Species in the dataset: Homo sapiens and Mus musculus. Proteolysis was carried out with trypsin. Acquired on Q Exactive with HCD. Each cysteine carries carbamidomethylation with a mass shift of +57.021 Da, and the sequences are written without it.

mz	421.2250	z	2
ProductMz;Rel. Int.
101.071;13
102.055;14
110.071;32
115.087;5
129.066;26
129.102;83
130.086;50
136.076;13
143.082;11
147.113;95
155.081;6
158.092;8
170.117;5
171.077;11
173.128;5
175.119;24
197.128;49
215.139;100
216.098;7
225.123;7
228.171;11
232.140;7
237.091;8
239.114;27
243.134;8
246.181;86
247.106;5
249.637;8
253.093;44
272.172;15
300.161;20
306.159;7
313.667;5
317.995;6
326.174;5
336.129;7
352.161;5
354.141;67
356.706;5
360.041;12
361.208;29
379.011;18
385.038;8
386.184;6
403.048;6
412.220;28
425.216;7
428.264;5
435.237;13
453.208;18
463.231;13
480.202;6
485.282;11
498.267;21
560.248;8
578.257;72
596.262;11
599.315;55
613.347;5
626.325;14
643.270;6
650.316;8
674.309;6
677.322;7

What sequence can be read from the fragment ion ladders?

For the precursor at m/z 421.2250 in charge state 2+, the neutral mass is 840.435 Da.

y series, reading in from the C-terminus, initial value water plus a proton (19.018):
y1 147.113: +128.095 = K
y2 246.181: +99.068 = V
y3 361.208: +115.027 = D
y4 498.267: +137.059 = H
y5 599.315: +101.048 = T
What is left from the last y ion to MH+: 242.13 = a gap that could be E + L/I, or K + N

b series, read from the N-terminus, starting from a proton (1.007):
b2 243.134: +242.127 = a gap that could be E + L/I, or K + N
b 596.262: +353.128 = a gap (residues unknown)
From the last b ion to the whole peptide (MH+ - H2O): 227.17 = a gap that could be K + V

What the steps support is (242.127 Da)THDVK; they leave the rest open.

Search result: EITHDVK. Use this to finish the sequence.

242.127 Da is EI, whose residues add up to 242.127.
The peptide's calculated mass is 840.434 Da.

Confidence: 0.99
Peak labels: {"102.055": "a1", "110.071": "H immonium", "129.102": "y1-H2O", "130.086": "y1-NH3", "147.113": "y1", "215.139": "a2", "225.123": "b2-H2O", "228.171": "y2-H2O", "239.114": "internal TH", "243.134": "b2", "246.181": "y2", "249.637": "y4++", "253.093": "internal HD", "300.161": "y5++", "326.174": "b3-H2O", "336.129": "internal THD-H2O", "352.161": "internal HDV", "354.141": "internal THD", "356.706": "y6++", "361.208": "y3", "412.220": "p-H2O++", "453.208": "internal THDV", "463.231": "b4-H2O", "498.267": "y4", "578.257": "b5-H2O", "596.262": "b5", "599.315": "y5", "677.322": "b6-H2O"}